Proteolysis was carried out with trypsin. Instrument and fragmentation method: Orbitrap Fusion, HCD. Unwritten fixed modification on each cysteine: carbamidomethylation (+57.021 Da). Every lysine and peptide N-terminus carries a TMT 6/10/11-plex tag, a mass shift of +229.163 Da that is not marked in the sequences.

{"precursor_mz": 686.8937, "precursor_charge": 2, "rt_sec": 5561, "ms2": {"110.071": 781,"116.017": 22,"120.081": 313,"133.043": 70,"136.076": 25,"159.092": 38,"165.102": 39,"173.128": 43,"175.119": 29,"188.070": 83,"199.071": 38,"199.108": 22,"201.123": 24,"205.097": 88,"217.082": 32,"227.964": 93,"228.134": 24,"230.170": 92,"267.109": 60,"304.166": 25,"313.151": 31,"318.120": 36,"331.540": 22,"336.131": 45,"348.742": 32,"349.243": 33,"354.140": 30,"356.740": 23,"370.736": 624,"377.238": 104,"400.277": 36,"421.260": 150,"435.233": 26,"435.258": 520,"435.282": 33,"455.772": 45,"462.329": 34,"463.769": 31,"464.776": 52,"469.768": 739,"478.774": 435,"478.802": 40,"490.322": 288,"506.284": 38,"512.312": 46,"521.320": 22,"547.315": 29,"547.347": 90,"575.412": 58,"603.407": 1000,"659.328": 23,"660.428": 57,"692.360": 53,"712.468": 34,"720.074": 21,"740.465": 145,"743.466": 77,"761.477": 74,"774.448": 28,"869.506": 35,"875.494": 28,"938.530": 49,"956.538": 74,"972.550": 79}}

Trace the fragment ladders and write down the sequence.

Precursor m/z 686.8937 at 2+ works out to 1371.773 Da neutral mass.

Beginning at a proton (1.007), read the b ions from the N-terminus:
b1 377.238: +376.231 = F with the terminal +229.16
b2 490.322: +113.084 = L/I
b3 603.407: +113.085 = L/I
b4 740.465: +137.058 = H
b5 869.506: +129.041 = E
b6 956.538: +87.032 = S
Going from the last b ion to the whole peptide (MH+ minus water): 398.23 = a gap (residues unknown)

These singly charged ions give only part of the sequence: FLLHES<398.23>. L is written for L/I.

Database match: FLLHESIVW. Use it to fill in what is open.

IVW accounts for the 398.23 gap (calc. 398.232).
Whole peptide: calculated 1371.775 Da, measured 1371.773.

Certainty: 99%
Peak labels: 110.071 -> immonium H; 120.081 -> immonium F; 159.092 -> immonium W; 173.128 -> int(SI-CO); 199.071 -> int(ES-H2O); 201.123 -> int(SI); 205.097 -> y1; 217.082 -> int(ES); 230.170 -> whole tag; 267.109 -> int(HE); 304.166 -> y2; 336.131 -> int(HES-H2O); 349.243 -> a1; 354.140 -> int(HES); 370.736 -> b4++; 377.238 -> b1; 435.258 -> b5++; 462.329 -> a2; 469.768 -> b6-H2O++; 478.774 -> b6++; 490.322 -> b2; 575.412 -> a3; 603.407 -> b3; 712.468 -> a4; 740.465 -> b4; 869.506 -> b5; 938.530 -> b6-H2O; 956.538 -> b6